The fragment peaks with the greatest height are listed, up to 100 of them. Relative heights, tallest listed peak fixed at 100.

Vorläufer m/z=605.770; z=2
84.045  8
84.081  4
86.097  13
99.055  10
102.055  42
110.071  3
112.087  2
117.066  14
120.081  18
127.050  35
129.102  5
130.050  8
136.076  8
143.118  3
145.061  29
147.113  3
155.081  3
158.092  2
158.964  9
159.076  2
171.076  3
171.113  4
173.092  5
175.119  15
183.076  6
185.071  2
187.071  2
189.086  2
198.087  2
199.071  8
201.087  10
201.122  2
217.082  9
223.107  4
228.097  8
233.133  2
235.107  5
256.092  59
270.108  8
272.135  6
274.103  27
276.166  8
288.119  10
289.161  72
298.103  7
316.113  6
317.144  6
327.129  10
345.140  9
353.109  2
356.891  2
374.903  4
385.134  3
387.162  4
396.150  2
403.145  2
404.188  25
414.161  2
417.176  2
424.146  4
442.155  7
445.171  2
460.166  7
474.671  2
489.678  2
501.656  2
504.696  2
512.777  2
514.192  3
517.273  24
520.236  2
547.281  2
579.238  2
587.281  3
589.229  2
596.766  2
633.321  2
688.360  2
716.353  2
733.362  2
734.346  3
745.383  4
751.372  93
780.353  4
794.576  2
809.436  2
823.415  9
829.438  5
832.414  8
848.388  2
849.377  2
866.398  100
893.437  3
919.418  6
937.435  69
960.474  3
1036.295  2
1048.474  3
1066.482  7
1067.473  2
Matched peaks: y1 +R = 175.12; y2 +N = 289.16; y3 +D = 404.19; y4 +I = 517.27; y6 +FS = 751.37; y7 +D = 866.40; y8 +A = 937.44; y9 +E = 1066.48; b2 +GS = 145.06; b3 +E = 274.10; b4 +A = 345.14; b5 +D = 460.17; y1-17 = 158.09; y2-17 = 272.14; y3-17 = 387.16; y5-17 = 587.28; y6-18 = 733.36; y6-17 = 734.35; y7-18 = 848.39; y7-17 = 849.38; y8-18 = 919.42; y9-18 = 1048.47; b2-18 = 127.05; b3-18 = 256.09; b4-18 = 327.13; b5-18 = 442.16; b6-18 = 589.23; a2 = 117.07; a4 = 317.14; precursor-18(2+) = 596.77; internal AD-28 = 159.08; internal EA-28 = 173.09; internal EA-18 = 183.08; internal AD = 187.07; internal SE-28 = 189.09; internal SE-18 = 199.07; internal EA = 201.09; internal SI = 201.12; internal SE = 217.08; internal FS = 235.11; internal SEA-18 = 270.11; internal SEA = 288.12; internal EAD-18 = 298.10; internal EAD = 316.11; internal SEAD = 403.15; imm(E-18) = 84.05; imm(L/I) = 86.10; imm(E) = 102.06; imm(R-17) = 112.09; imm(F) = 120.08
Match: GSEADFSIDNR
Posterior probability: 99%
Other contenders: -
Molecular formula: C49H75N15O21; Calculated mass: 1209.5262 Da; Explained intensity: 82%; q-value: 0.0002; Protein: Uncharacterized protein (NVIE_030010, A0A060HP58); Organism: Nitrososphaera viennensis; Order not shown by the fragments: G1-S2, F6-S7

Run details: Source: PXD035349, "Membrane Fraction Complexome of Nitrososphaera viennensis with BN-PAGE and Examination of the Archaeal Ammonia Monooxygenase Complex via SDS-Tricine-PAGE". Organism(s): Nitrososphaera viennensis EN76. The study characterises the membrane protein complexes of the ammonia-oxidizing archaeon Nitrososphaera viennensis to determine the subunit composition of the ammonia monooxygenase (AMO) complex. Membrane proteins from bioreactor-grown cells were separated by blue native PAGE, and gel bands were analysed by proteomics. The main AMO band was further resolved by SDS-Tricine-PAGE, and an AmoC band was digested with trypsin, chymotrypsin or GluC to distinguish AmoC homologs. Sample details: strain: EN76; material: membrane fraction; medium: freshwater medium with ammonium chloride and pyruvate; setting: continuous bioreactor culture; extract: n-dodecyl-beta-D-maltoside solubilised membrane proteins, gel bands. The digest was prepared with trypsin. The peptides were measured on Q Exactive HF. Note that fragments of known charge are reported as if singly charged.